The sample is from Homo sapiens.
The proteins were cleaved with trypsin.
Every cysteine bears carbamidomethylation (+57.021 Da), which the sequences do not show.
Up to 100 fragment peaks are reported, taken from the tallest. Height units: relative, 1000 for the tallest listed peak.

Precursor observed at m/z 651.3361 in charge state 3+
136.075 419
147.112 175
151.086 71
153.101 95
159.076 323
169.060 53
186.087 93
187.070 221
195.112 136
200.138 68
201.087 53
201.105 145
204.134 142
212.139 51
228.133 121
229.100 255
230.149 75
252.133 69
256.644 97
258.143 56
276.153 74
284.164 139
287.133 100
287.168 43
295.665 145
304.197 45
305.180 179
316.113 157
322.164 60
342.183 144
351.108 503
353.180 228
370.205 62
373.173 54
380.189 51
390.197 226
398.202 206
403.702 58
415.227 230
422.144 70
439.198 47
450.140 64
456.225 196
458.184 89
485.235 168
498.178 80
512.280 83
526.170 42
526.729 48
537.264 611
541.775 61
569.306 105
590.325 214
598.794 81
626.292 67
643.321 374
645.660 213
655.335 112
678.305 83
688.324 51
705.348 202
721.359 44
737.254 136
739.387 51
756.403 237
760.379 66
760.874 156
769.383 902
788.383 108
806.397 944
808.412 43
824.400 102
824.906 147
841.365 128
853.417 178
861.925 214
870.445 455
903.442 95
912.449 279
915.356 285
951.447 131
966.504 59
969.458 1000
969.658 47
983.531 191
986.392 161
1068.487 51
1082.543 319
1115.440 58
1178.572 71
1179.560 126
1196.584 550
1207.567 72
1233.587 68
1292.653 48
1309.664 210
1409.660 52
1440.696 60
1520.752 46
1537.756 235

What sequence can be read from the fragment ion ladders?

The neutral mass of the precursor (m/z 651.3361, 3+) is 1950.986 Da.

y series, C-terminal end first, starting from the mass of water plus a proton (19.018):
y1 147.112: +128.094 = K
y2 204.134: +57.022 = G
y3 305.180: +101.046 = T
y5 590.325: +285.145 = a gap that fits E + R, or V + W (order open)
y6 705.348: +115.023 = D
y7 806.397: +101.049 = T
y8 969.458: +163.061 = Y
y9 1082.543: +113.085 = L/I
y10 1196.584: +114.041 = N
y11 1309.664: +113.080 = L/I
y12 1440.696: +131.032 = M
y13 1537.756: +97.060 = P
Intact peptide (MH+) less the final y ion: 414.24 = an open gap

Here is the b series, read from the N-terminus and starting from a proton (1.007):
b2 230.149: +229.142 = a gap that fits K + T (order open)
b3 287.168: +57.019 = G
b4 415.227: +128.059 = Q
b5 512.280: +97.053 = P
b6 643.321: +131.041 = M
b7 756.403: +113.082 = L/I
b8 870.445: +114.042 = N
b9 983.531: +113.086 = L/I

Sequence with mass gaps: {229.142}GQPMLNLYTD{285.145}TGK. Read L as L or I.

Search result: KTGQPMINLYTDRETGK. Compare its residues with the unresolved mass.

229.142 Da is KT, whose residues add up to 229.143.
285.145 Da is RE, whose residues add up to 285.144.
Calculated mass 1950.983 Da; observed 1950.986 Da.

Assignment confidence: firm
Labelled peaks: 969.458 y8; 806.397 y7; 769.383 y13 2+; 1196.584 y10; 870.445 b8; 136.075 imm. Y; 643.321 b6; 159.076 internal TG; 1082.543 y9; 912.449 y16 2+; 229.100 internal PM; 756.403 b7; 1537.756 y13; 415.227 b4; 353.180 y6 2+; 590.325 y5; 861.925 y15 2+; 645.660 precursor-NH3 3+; 1309.664 y11; 398.202 b4-NH3; 705.348 y6; 456.225 internal PMIN; 983.531 b9; 305.180 y3; 853.417 b8-NH3; 147.112 y1; 485.235 y8 2+; 760.874 y13-NH3 2+; 824.906 y14-NH3 2+; 201.105 internal PM-CO; 295.665 y5 2+; 342.183 internal PMI; 204.134 y2; 951.447 y8-H2O; 1179.560 y10-NH3; 228.133 internal IN; 655.335 y11 2+; 788.383 y7-H2O; 569.306 internal PMINL; 824.400 b14 2+; 287.133 internal TGQ; 256.644 b5 2+; 903.442 b16 2+; 186.087 internal GQ; 512.280 b5; 598.794 y10 2+; 230.149 b2; 1178.572 y10-H2O; 200.138 internal IN-CO; 626.292 b6-NH3; 760.379 y13-H2O 2+; 541.775 y9 2+; 322.164 b6 2+; 1440.696 y12; 966.504 b9-NH3; 403.702 y7 2+; 688.324 y6-NH3; 212.139 b2-H2O; 1292.653 y11-NH3; 287.168 b3